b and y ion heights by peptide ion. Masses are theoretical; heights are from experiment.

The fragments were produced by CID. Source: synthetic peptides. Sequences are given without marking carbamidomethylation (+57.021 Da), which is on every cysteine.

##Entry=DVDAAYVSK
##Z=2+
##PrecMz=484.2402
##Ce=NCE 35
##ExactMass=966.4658
m/z | RelativeIntensity | ion
:--- | :--- | :---
147.113 | 1 | y1
215.103 | 27 | b2
234.145 | 4 | y2
248.642 | 1 | y4^2+
284.160 | 1 | y5^2+
319.679 | 1 | y6^2+
330.130 | 8 | b3
333.213 | 3 | y3
377.193 | 1 | y7^2+
401.167 | 6 | b4
426.727 | 1 | y8^2+
472.204 | 7 | b5
496.277 | 9 | y4
567.314 | 11 | y5
635.267 | 2 | b6
638.351 | 11 | y6
734.336 | 4 | b7
753.378 | 100 | y7
821.368 | 1 | b8
852.446 | 1 | y8

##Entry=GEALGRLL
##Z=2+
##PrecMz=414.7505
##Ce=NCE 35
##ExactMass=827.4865
m/z | RelativeIntensity | ion
:--- | :--- | :---
132.102 | 8 | y1
187.071 | 36 | b2
245.186 | 10 | y2
258.108 | 34 | b3
286.200 | 3 | y5^2+
321.719 | 29 | y6^2+
349.203 | 18 | b7^2+
371.193 | 61 | b4
386.240 | 7 | y7^2+
401.287 | 6 | y3
428.214 | 3 | b5
458.309 | 100 | y4
571.393 | 40 | y5
584.315 | 9 | b6
642.430 | 60 | y6
697.399 | 22 | b7

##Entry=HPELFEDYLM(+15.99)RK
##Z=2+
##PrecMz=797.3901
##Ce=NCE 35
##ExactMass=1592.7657
m/z | RelativeIntensity | ion
:--- | :--- | :---
235.119 | 11 | b2
303.214 | 1 | y2
364.162 | 1 | b3
450.249 | 1 | y3
477.246 | 2 | b4
485.737 | 1 | y7^2+
516.227 | 1 | b8^2+
559.271 | 1 | y8^2+
563.333 | 2 | y4
615.813 | 5 | y9^2+
624.314 | 4 | b5
680.334 | 10 | y10^2+
724.337 | 29 | b11^2+
726.397 | 33 | y5
728.861 | 100 | y11^2+
753.357 | 12 | b6
841.424 | 7 | y6
868.384 | 17 | b7
970.466 | 4 | y7
1031.447 | 1 | b8
1117.535 | 6 | y8
1144.531 | 2 | b9
1230.619 | 14 | y9
1291.566 | 1 | b10
1359.661 | 26 | y10
1447.667 | 1 | b11
1456.714 | 3 | y11